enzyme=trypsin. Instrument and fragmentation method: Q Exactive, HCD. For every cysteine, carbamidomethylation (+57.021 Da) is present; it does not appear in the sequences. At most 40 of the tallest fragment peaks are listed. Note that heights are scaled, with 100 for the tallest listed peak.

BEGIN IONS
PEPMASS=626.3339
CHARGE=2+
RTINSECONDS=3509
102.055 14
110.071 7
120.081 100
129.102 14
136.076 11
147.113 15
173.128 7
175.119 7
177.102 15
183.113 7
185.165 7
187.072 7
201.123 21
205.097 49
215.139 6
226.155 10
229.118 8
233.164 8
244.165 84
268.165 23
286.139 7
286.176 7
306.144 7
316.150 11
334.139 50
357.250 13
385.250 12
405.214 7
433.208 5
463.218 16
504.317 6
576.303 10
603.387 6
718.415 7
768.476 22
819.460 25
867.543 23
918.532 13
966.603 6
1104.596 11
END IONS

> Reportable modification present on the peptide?
No, there is none to report.

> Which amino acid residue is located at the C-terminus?
It is lysine (K).

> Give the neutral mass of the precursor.
1250.653 Da, obtained as 2 × (m/z − 1.00728).

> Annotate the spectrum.
120.081 = F immonium, 244.165 = y2, 334.139 = b3, 205.097 = b2, 819.460 = y7, 201.123 = int VT, 463.218 = int TDVF, 177.102 = a2, 147.113 = y1, 102.055 = E immonium, 129.102 = y1-H2O, 357.250 = y3, 918.532 = y8, 1104.596 = y10, 316.150 = int VTD, 226.155 = y2-H2O, 229.118 = int EV, 187.072 = int GE, 173.128 = int VT-CO, 183.113 = int VT-H2O, 306.144 = a3, 718.415 = y6, 405.214 = a4, 286.139 = int GEV, 504.317 = y4, 603.387 = y5, 433.208 = b4

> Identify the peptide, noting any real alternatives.
FGEVTDVFIPK
Estimated probability: 0.99

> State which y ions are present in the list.
y1, y2, y3, y4, y5, y6, y7, y8 and y10.